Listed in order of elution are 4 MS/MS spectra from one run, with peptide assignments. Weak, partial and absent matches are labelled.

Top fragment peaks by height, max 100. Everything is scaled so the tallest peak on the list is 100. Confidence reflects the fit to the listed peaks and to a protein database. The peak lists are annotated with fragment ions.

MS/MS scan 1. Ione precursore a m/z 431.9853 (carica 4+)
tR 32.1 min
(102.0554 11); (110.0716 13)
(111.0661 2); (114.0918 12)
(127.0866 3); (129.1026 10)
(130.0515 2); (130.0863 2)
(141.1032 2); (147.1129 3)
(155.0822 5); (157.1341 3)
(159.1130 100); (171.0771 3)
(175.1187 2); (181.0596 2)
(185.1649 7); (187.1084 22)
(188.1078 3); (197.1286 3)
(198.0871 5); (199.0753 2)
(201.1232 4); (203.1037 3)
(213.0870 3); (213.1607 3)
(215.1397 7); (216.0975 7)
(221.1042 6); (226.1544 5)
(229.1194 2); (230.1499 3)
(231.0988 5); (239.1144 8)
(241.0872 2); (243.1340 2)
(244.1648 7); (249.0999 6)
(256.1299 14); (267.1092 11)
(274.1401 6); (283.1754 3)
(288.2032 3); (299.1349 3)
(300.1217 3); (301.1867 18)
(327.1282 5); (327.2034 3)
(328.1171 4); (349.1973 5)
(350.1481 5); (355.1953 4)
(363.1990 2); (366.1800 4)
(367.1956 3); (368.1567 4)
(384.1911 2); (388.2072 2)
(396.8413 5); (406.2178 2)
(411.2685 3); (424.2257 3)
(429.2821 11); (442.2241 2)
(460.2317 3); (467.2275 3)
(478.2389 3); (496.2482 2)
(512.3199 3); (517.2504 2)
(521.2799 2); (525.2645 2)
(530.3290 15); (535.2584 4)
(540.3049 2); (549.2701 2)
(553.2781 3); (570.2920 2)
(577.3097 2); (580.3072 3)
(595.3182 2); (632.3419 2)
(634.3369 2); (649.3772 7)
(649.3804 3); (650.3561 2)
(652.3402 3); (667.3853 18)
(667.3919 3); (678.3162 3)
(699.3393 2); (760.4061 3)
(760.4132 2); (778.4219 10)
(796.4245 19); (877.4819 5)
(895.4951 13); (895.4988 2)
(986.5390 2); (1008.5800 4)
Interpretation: unassigned

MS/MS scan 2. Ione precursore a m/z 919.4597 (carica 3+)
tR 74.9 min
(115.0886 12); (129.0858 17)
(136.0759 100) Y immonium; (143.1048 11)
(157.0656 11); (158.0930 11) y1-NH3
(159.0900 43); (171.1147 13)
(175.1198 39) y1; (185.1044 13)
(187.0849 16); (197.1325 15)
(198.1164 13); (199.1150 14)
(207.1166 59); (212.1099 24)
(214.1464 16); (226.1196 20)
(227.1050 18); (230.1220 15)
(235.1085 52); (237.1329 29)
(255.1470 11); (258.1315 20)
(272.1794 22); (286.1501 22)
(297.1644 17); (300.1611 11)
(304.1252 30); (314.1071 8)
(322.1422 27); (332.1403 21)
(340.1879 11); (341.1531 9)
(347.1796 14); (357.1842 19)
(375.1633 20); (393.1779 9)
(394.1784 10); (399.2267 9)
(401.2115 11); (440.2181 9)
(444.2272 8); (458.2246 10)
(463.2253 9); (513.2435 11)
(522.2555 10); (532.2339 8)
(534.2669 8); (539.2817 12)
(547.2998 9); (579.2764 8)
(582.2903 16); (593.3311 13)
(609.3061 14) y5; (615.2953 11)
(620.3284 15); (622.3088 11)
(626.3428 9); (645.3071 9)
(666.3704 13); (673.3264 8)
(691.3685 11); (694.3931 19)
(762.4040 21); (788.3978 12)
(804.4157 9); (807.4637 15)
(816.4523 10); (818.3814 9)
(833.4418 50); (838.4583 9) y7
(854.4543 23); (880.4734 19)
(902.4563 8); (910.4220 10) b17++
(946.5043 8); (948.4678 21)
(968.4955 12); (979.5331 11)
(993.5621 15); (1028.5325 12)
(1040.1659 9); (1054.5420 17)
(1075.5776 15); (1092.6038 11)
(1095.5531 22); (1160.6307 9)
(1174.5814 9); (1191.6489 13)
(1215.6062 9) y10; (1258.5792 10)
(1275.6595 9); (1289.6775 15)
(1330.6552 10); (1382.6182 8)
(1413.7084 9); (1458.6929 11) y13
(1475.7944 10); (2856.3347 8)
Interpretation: DSEIDKVVGLELGADDYVTKPYSSR
Confidence: low, 60%
Other possibilities: other - low, 40%

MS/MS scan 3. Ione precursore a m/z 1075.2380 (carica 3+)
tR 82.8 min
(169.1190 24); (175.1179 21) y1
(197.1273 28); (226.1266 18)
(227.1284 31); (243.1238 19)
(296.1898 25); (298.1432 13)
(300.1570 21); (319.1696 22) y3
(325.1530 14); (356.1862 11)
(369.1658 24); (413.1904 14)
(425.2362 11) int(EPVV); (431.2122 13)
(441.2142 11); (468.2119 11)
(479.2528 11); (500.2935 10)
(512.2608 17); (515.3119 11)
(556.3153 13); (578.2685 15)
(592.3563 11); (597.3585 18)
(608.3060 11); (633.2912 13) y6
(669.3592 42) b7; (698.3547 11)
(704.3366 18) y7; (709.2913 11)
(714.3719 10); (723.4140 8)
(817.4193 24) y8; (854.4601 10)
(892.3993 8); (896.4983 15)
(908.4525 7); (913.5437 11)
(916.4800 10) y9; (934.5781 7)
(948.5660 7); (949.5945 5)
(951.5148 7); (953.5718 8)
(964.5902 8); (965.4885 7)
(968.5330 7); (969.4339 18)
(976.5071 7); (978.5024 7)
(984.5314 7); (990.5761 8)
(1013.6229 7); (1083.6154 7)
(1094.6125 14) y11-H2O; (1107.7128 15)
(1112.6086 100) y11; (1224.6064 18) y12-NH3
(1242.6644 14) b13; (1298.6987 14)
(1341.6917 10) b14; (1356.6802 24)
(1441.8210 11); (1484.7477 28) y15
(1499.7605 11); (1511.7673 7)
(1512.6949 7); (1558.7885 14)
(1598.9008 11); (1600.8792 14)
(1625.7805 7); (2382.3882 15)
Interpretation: GRAVGIDLGTTNSVVSVLEGGEPVVIANAEGSR
Confidence: high, 90%
Precursor mass error: +2.4 ppm; Backbone bonds with an ion: 11 of 32; From protein: Chaperone protein DnaK (dnaK, Q8NLY6); Residues: 2-34

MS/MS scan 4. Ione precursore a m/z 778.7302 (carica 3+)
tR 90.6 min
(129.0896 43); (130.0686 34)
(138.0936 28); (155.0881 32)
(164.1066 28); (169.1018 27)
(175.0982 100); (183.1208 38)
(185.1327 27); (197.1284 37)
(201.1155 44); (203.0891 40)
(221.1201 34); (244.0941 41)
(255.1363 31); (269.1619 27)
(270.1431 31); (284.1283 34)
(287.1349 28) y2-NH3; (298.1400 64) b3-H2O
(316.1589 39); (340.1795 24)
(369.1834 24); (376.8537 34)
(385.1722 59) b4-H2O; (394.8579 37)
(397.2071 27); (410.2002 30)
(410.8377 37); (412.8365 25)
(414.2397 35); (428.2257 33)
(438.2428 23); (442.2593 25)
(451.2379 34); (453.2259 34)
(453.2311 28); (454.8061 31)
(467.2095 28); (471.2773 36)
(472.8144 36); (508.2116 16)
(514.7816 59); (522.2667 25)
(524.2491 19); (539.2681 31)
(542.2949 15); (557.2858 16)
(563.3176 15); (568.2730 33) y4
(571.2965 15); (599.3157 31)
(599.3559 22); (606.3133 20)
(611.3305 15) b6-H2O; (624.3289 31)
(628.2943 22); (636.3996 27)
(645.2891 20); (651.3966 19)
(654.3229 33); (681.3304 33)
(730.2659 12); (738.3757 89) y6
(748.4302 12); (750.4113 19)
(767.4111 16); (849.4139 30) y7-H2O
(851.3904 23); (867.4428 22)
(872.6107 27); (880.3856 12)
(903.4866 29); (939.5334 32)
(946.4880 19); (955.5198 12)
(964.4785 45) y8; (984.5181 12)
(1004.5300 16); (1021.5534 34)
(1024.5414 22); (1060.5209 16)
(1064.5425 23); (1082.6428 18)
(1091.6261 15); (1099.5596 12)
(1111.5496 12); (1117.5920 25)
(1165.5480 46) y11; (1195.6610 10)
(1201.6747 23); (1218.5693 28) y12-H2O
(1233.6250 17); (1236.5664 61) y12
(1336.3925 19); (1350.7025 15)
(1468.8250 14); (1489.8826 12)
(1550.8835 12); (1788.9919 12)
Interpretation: DSLSILDQLIAGSGPEGLTYER
Confidence: low, 60%
Other possibilities: other - low, 40%

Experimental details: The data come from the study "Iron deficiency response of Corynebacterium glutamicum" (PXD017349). Sample from Corynebacterium glutamicum ATCC 13032. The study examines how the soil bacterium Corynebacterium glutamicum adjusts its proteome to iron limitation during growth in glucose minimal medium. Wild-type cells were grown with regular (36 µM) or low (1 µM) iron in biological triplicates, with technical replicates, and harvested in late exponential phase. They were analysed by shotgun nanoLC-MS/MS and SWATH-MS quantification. Conditions of this sample: strain: ATCC 13032; genotype: wild type; material: cells; medium: glucose minimal medium; time: late exponential phase; treatment: regular iron; dose: 36 µM iron. The peptides result from digestion with trypsin. These spectra were measured on TripleTOF 6600.